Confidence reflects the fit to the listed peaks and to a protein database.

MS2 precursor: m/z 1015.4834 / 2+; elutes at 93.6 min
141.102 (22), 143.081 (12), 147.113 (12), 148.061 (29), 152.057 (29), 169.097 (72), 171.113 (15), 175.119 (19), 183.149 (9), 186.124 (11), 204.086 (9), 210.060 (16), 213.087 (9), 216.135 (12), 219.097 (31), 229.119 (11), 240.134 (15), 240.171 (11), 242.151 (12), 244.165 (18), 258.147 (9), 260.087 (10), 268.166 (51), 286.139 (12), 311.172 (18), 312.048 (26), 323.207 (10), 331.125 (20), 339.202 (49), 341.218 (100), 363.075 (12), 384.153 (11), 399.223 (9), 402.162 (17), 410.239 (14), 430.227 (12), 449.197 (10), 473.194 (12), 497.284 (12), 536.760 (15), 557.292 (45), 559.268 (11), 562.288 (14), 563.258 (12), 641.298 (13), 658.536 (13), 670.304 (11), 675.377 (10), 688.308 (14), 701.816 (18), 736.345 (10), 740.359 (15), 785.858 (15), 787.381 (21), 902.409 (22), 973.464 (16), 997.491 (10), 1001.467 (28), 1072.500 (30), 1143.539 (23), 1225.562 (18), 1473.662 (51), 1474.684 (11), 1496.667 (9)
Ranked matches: {"SKVEDEVDVAASGDAPAVAAE": "99%"}
Mods: none; Formula: C84H136N22O36; Share of listed intensity explained: 46%; Protein's organism: Caenorhabditis elegans; Observed mass: 2028.952 Da; Stretches of unproven order: S1-K2, V3-D5, S12-D14, A17-A19
Labelled peaks: 148.061 [y1], 219.097 [y2], 557.292 [y6], 216.135 [b2], 559.268 [b5], 688.308 [b6], 787.381 [b7], 902.409 [b8], 1001.467 [b9], 1072.500 [b10], 536.760 [b10²⁺], 1143.539 [b11], 701.816 [b14²⁺], 1473.662 [b15], 785.858 [b16²⁺], 1225.562 [y14-H2O], 670.304 [b6-H2O], 240.134 [internal APA], 242.151 [internal VAA], 260.087 [internal SGD], 268.166 [internal PAV], 286.139 [internal DVA], 331.125 [internal ASGD], 339.202 [internal APAV], 410.239 [internal PAVAA]

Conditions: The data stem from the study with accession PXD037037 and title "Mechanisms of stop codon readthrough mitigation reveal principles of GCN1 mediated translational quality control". The study covers Caenorhabditis elegans and Homo sapiens. The proteins were cleaved with trypsin. Mass spectrometer Q Exactive HF, fragmentation HCD.